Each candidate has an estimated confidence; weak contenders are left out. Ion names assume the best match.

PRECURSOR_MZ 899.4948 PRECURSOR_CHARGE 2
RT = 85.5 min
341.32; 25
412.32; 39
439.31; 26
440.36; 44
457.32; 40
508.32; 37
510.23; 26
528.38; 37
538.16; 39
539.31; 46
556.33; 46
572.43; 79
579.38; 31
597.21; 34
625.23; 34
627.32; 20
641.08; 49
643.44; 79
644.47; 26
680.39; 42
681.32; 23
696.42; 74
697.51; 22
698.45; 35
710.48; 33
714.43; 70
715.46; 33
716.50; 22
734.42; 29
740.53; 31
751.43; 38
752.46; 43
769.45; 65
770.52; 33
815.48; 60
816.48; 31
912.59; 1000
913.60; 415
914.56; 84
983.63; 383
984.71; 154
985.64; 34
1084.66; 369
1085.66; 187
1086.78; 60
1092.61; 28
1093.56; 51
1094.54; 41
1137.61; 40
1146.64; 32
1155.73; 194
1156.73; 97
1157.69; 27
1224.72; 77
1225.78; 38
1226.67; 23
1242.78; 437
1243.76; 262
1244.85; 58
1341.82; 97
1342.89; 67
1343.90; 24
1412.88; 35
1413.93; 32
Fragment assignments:
- 439.31: b5-H2O
- 440.36: b5-NH3
- 457.32: b5
- 528.38: a6
- 539.31: b6-NH3
- 556.33: b6
- 572.43: y5
- 912.59: y9
- 913.60: y9 iso1
- 983.63: y10
- 984.71: y10 iso1
- 1084.66: y11
- 1085.66: y11 iso1
- 1155.73: y12
- 1156.73: y12 iso1
- 1224.72: y13-H2O
- 1226.67: b14
- 1242.78: y13
- 1243.76: y13 iso1
- 1341.82: y14
- 1342.89: y14 iso1
- 1412.88: y15
- 1413.93: y15 iso1
Rank 1: VQGTAVSATAPTAAGQVLR
Probability correct: 99%
Not ruled out: none close
Modifications: none | Intensity explained: 72% | Bond coverage: 8 of 18 | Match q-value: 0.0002 | From protein: Cell wall surface anchor family protein (Bd2582, Q6MK32) | Protein positions: 850-868 | Protein's organism: Bdellovibrio bacteriovorus | Precursor neutral mass: 1796.975 Da | Order taken from the database: V1-T4, P11-A14, G15-R19

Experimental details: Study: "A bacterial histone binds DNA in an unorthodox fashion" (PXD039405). Sample conditions: organism: Bdellovibrio bacteriovorus; material: cells; extract: sucrose gradient top fraction (soluble cytosolic proteins); method: LTQ Orbitrap Velos, CID, 120 min stepped gradient. Proteins were proteolysed with trypsin. Note that fragmentation was by CID. The fragment scans are low resolution (about ±0.5 m/z).